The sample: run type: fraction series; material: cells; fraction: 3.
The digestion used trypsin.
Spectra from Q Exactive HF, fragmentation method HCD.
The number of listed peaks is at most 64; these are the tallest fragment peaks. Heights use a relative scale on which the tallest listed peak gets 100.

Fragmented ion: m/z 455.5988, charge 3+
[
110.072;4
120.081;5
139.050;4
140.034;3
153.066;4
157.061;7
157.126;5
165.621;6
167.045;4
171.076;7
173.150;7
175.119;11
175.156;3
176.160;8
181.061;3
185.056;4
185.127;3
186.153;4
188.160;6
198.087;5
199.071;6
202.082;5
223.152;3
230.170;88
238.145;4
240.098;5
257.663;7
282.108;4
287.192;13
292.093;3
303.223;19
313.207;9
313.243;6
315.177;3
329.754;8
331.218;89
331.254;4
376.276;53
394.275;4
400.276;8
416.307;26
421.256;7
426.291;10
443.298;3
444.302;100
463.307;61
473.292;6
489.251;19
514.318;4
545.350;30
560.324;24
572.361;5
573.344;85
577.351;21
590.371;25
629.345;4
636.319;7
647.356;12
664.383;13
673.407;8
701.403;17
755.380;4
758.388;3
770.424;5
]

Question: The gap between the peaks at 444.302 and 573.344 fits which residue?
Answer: Here the gap is 129.042, a match for glutamate (E) with its residue mass of 129.043.

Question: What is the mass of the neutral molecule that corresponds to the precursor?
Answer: A neutral mass of 1363.775 Da follows from (m/z − 1.00728) × 3.

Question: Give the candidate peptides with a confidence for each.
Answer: (+229.16)-TLEQSNSK(+229.16), 0.99

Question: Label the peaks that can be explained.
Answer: 376.276 (y1), 463.307 (y2), 577.351 (y3), 664.383 (y4), 331.218 (b1), 444.302 (b2), 573.344 (b3), 701.403 (b4), 223.152 (y2-H2O++), 560.324 (y3-NH3), 647.356 (y4-NH3), 426.291 (b2-H2O), 770.424 (b5-H2O), 303.223 (a1), 416.307 (a2), 545.350 (a3), 673.407 (a4), 202.082 (int SN), 230.170 (whole tag)

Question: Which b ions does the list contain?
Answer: b1, b2, b3 and b4.